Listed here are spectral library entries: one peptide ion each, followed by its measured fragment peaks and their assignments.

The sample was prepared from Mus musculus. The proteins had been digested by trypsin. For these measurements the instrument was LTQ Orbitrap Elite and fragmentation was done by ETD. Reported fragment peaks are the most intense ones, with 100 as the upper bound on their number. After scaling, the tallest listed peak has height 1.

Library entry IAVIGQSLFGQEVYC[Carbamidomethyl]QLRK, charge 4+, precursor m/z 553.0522
600.373(1.00);
805.918(0.81);
471.331(0.38) <c5>;
1040.555(0.32) <c18++>;
540.278(0.31) <z8++>;
1611.839(0.26);
870.439(0.25) <z14++>;
1131.657(0.22) <c11>;
370.295(0.17);
830.520(0.16);
906.962(0.16);
604.305(0.15) <z9++>;
1061.099(0.14);
707.404(0.13);
641.330(0.12);
1003.602(0.12) <c10>;
301.225(0.12) <c3>;
173.449(0.12);
761.921(0.11);
173.468(0.11);
640.823(0.11);
1069.078(0.11);
956.005(0.10) <z16++ 13C>;
475.756(0.09) <z7++>;
694.706(0.09);
1740.862(0.09);
1068.555(0.09);
598.368(0.09);
902.568(0.09);
414.309(0.09) <c4>;
1741.887(0.08);
706.856(0.08);
528.341(0.07) <z4>;
1076.081(0.07);
955.495(0.07) <z16++>;
762.909(0.07);
799.509(0.07) <c8>;
822.000(0.06);
905.964(0.06);
632.816(0.06) <z10++>;
963.505(0.06);
1208.622(0.06);
962.507(0.06);
1005.557(0.05);
1260.686(0.05) <c12>;
400.280(0.05) <z3>;
841.935(0.05);
898.955(0.05) <z15++>;
1610.838(0.05);
851.434(0.05) <z6>;
1019.049(0.05);
1060.601(0.04);
1075.089(0.04);
830.006(0.04);
706.348(0.04) <z11++>;
837.472(0.04);
1068.082(0.04);
680.383(0.04);
426.220(0.04) <z6++>;
946.586(0.04) <c9>;
1207.604(0.04) <z9>;
287.196(0.04) <z2>;
694.035(0.04) <z18+++>;
1052.592(0.04);
1261.706(0.04);
947.575(0.04);
861.438(0.04);
1524.832(0.03);
566.833(0.03);
202.155(0.03) <c2>;
131.118(0.03) <c1>;
1055.570(0.03);
383.025(0.03);
1075.562(0.03);
1031.091(0.03);
1523.821(0.03);
1661.029(0.03);
1005.025(0.03) <z17++>;
1525.787(0.03) <z12+H>;
1360.758(0.03);
951.502(0.03);
823.555(0.03);
1683.854(0.03);
1625.826(0.03)
How sure: 0.99

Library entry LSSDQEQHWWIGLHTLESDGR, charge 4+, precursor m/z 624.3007
173.457(1.00);
331.149(0.66) <z3>;
1083.541(0.64);
1169.062(0.53) <c20++>;
159.101(0.49) <z1>;
936.486(0.42);
937.512(0.42);
1218.587(0.38);
420.209(0.37) <c4>;
1039.000(0.37);
935.433(0.31);
942.430(0.26) <c8>;
799.394(0.25) <c13++>;
1184.059(0.25);
1083.034(0.24) <c18++>;
761.359(0.24) <z7>;
418.181(0.23) <z4>;
777.381(0.22) <z13++>;
660.314(0.22) <z6>;
1140.541(0.21) <c19++>;
777.896(0.21);
677.313(0.21) <c6>;
1183.582(0.21);
898.407(0.20) <z8>;
918.953(0.20);
1217.603(0.19);
305.183(0.19) <c3>;
1011.509(0.18) <z9>;
1012.497(0.18);
812.394(0.18);
1009.454(0.17);
742.848(0.17) <c12++>;
1097.042(0.17);
1148.075(0.16);
928.002(0.16);
1692.813(0.16);
148.927(0.15);
975.473(0.14);
548.273(0.14) <c5>;
928.519(0.13);
1081.504(0.13);
1873.969(0.13);
763.458(0.13);
789.359(0.13);
1168.563(0.12);
910.450(0.12);
1156.675(0.12);
873.031(0.12);
215.889(0.12);
884.353(0.12);
1038.497(0.12) <z17++>;
503.991(0.12);
299.475(0.12);
1341.927(0.12);
1651.334(0.12);
714.346(0.12) <c11++>;
1068.494(0.12);
126.191(0.12);
173.475(0.12);
1003.436(0.12);
955.649(0.11);
647.890(0.11);
867.922(0.11) <c14++>;
368.195(0.11);
658.916(0.11);
471.098(0.11);
416.283(0.11);
404.049(0.11);
577.568(0.11);
687.697(0.10);
408.444(0.10);
199.953(0.10);
162.045(0.08);
151.737(0.08);
142.513(0.06);
126.110(0.06);
173.246(0.06);
138.840(0.06);
142.390(0.06);
173.481(0.05);
127.481(0.05)
How sure: 0.99

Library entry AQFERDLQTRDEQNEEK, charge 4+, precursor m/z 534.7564
493.243(1.00) <c4>;
822.893(0.90) <z13++>;
389.181(0.90) <z3>;
503.224(0.81) <z4>;
875.412(0.80);
874.923(0.75) <c14++>;
631.837(0.74) <c10++>;
817.901(0.67) <c13++>;
1003.966(0.67) <c16++>;
516.231(0.58) <z8++>;
631.284(0.55) <z5>;
760.326(0.54) <z6>;
1039.494(0.54);
689.350(0.52) <c11++>;
260.138(0.48) <z2>;
764.372(0.44) <c6>;
649.344(0.43) <c5>;
753.871(0.43) <c12++>;
687.324(0.41) <z11++>;
1106.563(0.41) <c9>;
939.444(0.40) <c15++>;
364.200(0.40) <c3>;
1005.487(0.36);
647.302(0.35) <y5>;
887.412(0.35) <z14++>;
1645.786(0.33) <z13+H>;
732.366(0.32);
744.841(0.32) <z12++>;
731.864(0.32);
876.356(0.29) <z7+H>;
1032.463(0.26) <z8+H>;
1025.485(0.24);
683.988(0.24);
1038.992(0.23);
961.481(0.23);
574.764(0.22);
693.002(0.20);
566.754(0.18) <z9++>;
630.787(0.17) <z10++>;
1489.690(0.16) <z12+H>;
1375.656(0.15) <z11+H 13C>;
1263.673(0.15);
217.130(0.15) <c2>;
1374.650(0.14) <z11+H>;
1635.797(0.14);
960.944(0.14) <z15++>;
519.243(0.13) <y4>;
683.647(0.13);
1038.499(0.12);
1749.844(0.12);
1774.830(0.12) <z14+H>;
877.449(0.12) <c7>;
962.497(0.11);
1378.690(0.11);
830.900(0.11);
795.892(0.10);
1463.730(0.10);
895.427(0.10);
1006.520(0.09);
776.350(0.09) <y6>;
878.466(0.09);
524.238(0.09);
605.329(0.09);
1507.728(0.09);
981.963(0.09);
1262.600(0.08);
1133.524(0.08);
1591.770(0.08);
449.228(0.08);
638.798(0.08);
917.431(0.08);
1491.665(0.07);
1878.896(0.07);
752.851(0.07);
720.364(0.07);
276.156(0.07) <y2>;
320.186(0.07);
1031.473(0.07);
1261.566(0.07) <z10+H>;
1246.645(0.07);
1921.874(0.06)
How sure: 0.99

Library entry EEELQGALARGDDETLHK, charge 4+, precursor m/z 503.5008
276.119(1.00) <c2>;
726.356(0.95) <z6>;
643.821(0.84) <c12++>;
868.941(0.72) <z16++>;
586.310(0.64) <c11++>;
765.850(0.59) <c14++>;
482.284(0.50) <z4>;
941.463(0.49) <c17++>;
527.758(0.45) <z9++>;
841.390(0.43) <z7>;
816.376(0.41) <c15++>;
873.426(0.35) <c16++ 13C>;
381.236(0.34) <z3>;
976.974(0.34);
268.154(0.33) <z2>;
535.783(0.30);
1737.870(0.30) <z16+H>;
701.837(0.28) <c13++ 13C>;
872.925(0.26) <c16++>;
933.460(0.26) <z17++>;
173.461(0.26);
611.327(0.25) <z5>;
756.369(0.25);
701.333(0.23) <c13++>;
746.895(0.21);
690.348(0.20);
959.495(0.20) <c9 13C>;
732.886(0.19);
958.488(0.19) <c9>;
557.796(0.19) <c10++>;
646.308(0.17) <c5>;
940.974(0.17);
804.910(0.17);
1739.863(0.17);
1884.903(0.16);
1055.527(0.16);
812.440(0.16);
711.505(0.15);
703.326(0.15) <c6>;
1953.974(0.15);
683.844(0.15) <z13++>;
382.651(0.14);
1287.641(0.14);
284.172(0.13) <y2>;
754.890(0.13);
126.969(0.13);
201.255(0.13);
458.222(0.13);
887.438(0.13) <c8>;
563.279(0.13) <z10++>;
748.366(0.13);
850.909(0.13);
915.439(0.12) <y8 13C>;
1062.861(0.12);
159.101(0.12);
1532.749(0.12);
976.487(0.12);
594.706(0.12);
457.718(0.12);
126.981(0.12);
914.428(0.11) <y8>;
843.404(0.11);
1013.503(0.11);
919.956(0.11);
774.372(0.11) <c7>;
271.049(0.11);
1131.798(0.11);
1288.625(0.11);
405.162(0.11) <c3>;
969.002(0.11);
809.920(0.11);
241.829(0.11);
835.490(0.11);
684.359(0.11);
1018.609(0.10);
302.900(0.10);
258.110(0.10);
1138.237(0.10);
1190.767(0.10);
803.461(0.10);
1465.437(0.10);
851.926(0.10);
1448.272(0.10);
148.931(0.10);
1059.379(0.10);
1898.882(0.09);
393.441(0.09);
233.618(0.09);
640.025(0.09);
568.264(0.08);
163.011(0.08);
127.053(0.06);
126.907(0.06);
187.228(0.06);
174.448(0.06);
147.076(0.06) <c1>;
134.783(0.05);
126.428(0.05);
130.027(0.05)
How sure: 0.99